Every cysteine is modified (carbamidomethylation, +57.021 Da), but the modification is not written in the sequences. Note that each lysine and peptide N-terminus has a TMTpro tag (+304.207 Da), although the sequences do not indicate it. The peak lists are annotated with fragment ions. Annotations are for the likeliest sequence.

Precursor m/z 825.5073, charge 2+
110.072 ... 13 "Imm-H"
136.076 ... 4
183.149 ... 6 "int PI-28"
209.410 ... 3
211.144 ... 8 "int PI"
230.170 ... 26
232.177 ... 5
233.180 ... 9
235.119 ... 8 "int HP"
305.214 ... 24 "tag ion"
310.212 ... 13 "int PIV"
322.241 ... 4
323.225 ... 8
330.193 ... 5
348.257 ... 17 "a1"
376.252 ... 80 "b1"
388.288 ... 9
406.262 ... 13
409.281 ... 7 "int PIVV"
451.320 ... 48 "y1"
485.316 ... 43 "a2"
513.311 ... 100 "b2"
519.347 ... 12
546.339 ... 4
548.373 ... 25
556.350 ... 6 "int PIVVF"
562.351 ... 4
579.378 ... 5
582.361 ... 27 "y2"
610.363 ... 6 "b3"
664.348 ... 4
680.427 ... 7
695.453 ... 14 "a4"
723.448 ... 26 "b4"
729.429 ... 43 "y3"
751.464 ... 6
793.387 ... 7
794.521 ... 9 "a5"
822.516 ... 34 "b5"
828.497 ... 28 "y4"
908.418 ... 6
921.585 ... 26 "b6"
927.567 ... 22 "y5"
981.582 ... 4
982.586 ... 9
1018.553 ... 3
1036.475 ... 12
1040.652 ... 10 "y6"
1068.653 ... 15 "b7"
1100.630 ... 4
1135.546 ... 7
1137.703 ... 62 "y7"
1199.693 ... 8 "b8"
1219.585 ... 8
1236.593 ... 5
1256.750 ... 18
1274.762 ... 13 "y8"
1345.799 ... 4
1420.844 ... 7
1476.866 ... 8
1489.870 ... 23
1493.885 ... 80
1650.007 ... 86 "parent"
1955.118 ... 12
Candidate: AHPIVVFMK
Posterior probability: 99%
Theoretical neutral mass: 1648.9984 Da; Cleavages seen: 8 of 8; Source protein: Glutaredoxin-related protein 5, mitochondrial (GLRX5, A0A9F2NVI1); Species: Python bivittatus; Measured neutral mass: 1649.000 Da; Order taken from the database: none

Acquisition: Taxonomy: Python bivittatus. Conditions of this sample: material: heart ventricle tissue; mixed: pooled feeding timepoints (TMT multiplex). Digestion of the proteins employed trypsin. These spectra were measured on Q Exactive HF-X. Where isotope peaks gave a fragment's charge, it was converted to its singly charged m/z.